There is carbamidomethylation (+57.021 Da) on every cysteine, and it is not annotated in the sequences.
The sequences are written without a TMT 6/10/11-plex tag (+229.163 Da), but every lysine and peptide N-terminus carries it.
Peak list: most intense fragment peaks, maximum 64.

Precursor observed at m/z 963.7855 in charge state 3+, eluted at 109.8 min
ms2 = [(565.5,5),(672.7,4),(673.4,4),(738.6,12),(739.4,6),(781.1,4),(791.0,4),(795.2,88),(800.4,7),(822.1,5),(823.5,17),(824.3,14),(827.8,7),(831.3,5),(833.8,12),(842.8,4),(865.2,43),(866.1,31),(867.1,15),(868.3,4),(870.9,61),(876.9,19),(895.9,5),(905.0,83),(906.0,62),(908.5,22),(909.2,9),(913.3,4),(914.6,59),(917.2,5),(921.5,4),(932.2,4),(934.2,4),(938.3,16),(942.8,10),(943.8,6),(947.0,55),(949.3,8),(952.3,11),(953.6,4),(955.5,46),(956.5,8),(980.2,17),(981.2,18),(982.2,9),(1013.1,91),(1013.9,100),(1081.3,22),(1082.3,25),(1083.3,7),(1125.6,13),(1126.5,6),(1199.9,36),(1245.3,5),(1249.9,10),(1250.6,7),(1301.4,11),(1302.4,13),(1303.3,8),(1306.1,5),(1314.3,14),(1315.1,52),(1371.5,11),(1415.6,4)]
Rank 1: LDWSHNFTNMLGYTDPQFTELM
Confidence: 99%
Modifications: only the fixed ones | Formula: C128[13C]4H190N29[15N]O39S2 | Matched intensity: 37% | Backbone bonds with an ion: 10 of 21 | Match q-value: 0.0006 | Neutral mass: 2888.335 Da | Specificity: one end was not made by the enzyme | Order not shown by the fragments: L1-N9, P16-Q17, F18-T19, L21-M22
Matched peaks: 865.2 y_7, 980.2 y_8, 1081.3 y_9, 1301.4 y_11, 672.7 b_9(2+), 738.6 b_10(2+), 795.2 b_11(2+), 823.5 b_12(2+), 905.0 b_13(2+), 955.5 b_14(2+), 1013.1 b_15(2+), 1125.6 b_17(2+), 1249.9 b_19(2+), 1314.3 b_20(2+), 895.9 b_13-H2O(2+)

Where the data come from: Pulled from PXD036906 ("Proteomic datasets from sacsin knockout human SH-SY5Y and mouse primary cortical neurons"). Organism(s): Mus musculus. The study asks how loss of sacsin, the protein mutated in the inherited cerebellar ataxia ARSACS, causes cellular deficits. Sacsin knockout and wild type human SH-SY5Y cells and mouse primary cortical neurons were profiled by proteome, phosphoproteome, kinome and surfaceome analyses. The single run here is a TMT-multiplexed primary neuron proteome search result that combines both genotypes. enzyme=trypsin. Spectra were acquired by CID fragmentation. Fragment tolerance: 0.5 m/z.